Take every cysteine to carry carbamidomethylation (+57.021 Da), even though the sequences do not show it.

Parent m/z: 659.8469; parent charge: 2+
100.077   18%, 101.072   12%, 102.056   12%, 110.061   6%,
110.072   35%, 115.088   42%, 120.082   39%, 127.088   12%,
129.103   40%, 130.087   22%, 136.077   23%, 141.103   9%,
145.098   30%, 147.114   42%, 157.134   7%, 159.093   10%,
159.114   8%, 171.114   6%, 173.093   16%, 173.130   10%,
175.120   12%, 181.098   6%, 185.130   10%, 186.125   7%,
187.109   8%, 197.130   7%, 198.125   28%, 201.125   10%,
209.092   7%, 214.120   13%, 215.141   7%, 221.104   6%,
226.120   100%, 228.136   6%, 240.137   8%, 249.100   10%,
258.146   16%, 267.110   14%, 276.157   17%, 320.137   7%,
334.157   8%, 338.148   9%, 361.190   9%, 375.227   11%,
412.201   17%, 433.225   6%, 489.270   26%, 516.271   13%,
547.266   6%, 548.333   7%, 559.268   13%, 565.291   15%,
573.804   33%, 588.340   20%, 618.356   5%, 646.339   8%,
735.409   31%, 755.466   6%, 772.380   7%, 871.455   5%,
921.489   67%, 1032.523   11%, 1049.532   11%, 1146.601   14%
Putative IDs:
* ATPQWFVNVEK [99%]
Formula: C62H91N15O17
Precursor error: +5.7 ppm
Matched intensity: 67%
Bond coverage: 8 of 10
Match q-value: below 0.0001
Taxon: Candida albicans
Measured neutral mass: 1317.679 Da
Residues the ladder does not order: A1-T2, P3-Q4
Fragment assignments:
y(1): 147.114
y(2): 276.157
y(3): 375.227
y(4): 489.270
y(5): 588.340
y(6): 735.409
y(7): 921.489
y(9): 1146.601
y(9)++: 573.804
b(2): 173.093
y(1)-H2O: 129.103
y(1)-NH3: 130.087
y(2)-H2O: 258.146
y(8)-NH3: 1032.523
y(8)-H2O++: 516.271
y(9)-NH3++: 565.291
a(2): 145.098
int VN-CO: 186.125
int PQ-CO: 198.125
int VN: 214.120
int PQ: 226.120
int WF: 334.157
int FVN: 361.190
int PQW: 412.201
int WFV: 433.225
int WFVN: 547.266
int PQWF: 559.268
int PQWFVN: 772.380
Q immonium: 101.072
E immonium: 102.056
F immonium: 120.082
W immonium: 159.093

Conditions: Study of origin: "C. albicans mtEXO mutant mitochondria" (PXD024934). Sample from Candida albicans. Recorded for this sample: material: isolated mitochondria; extract: FASP trypsin digest. The peptides result from digestion with trypsin. The instrument in this experiment was LTQ Orbitrap Elite; ions were fragmented by HCD.